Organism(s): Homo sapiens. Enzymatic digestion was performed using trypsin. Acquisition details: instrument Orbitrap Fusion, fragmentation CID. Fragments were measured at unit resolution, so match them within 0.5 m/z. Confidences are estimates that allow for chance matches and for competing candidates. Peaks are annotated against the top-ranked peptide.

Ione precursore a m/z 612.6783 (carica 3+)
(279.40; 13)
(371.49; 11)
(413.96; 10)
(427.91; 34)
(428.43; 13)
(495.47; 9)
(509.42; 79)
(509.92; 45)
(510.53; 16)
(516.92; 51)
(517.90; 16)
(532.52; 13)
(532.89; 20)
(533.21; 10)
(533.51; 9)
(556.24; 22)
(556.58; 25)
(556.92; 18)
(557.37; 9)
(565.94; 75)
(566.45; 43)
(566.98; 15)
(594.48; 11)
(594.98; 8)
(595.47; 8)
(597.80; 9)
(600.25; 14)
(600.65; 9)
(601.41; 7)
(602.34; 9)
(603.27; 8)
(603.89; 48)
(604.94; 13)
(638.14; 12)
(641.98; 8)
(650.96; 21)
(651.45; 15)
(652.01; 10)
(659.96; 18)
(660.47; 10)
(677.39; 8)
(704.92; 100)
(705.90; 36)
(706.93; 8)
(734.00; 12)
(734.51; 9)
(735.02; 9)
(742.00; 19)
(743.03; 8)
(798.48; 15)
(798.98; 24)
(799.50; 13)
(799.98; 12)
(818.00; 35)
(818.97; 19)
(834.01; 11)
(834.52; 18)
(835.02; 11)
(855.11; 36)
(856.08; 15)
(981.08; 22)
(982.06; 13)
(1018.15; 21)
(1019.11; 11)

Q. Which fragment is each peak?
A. 516.92 is y5, 603.89 is y6, 704.92 is y7, 818.00 is y8, 981.08 is y9, 279.40 is b3^2+, 742.00 is b5, 371.49 is b5^2+, 855.11 is b6, 427.91 is b6^2+, 1018.15 is b7, 509.42 is b7^2+, 565.94 is b8^2+, 659.96 is b10^2+, 517.90 is y5 iso1, 604.94 is y6 iso1, 705.90 is y7 iso1, 818.97 is y8 iso1, 856.08 is b6 iso1, 982.06 is y9 iso1, 1019.11 is b7 iso1

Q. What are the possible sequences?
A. {"[+229.1629]-RGDLAIYLTSPSGTR": "95%"}

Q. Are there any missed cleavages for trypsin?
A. Uncut after R1; total 1.

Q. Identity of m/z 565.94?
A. m/z 565.94 corresponds to b8^2+, i.e. the first 8 residues (RGDLAIYL), charge 2+.

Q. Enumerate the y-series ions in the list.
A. y5, y6, y7, y8 and y9.

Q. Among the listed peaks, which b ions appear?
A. b3, b5, b6, b7, b8 and b10.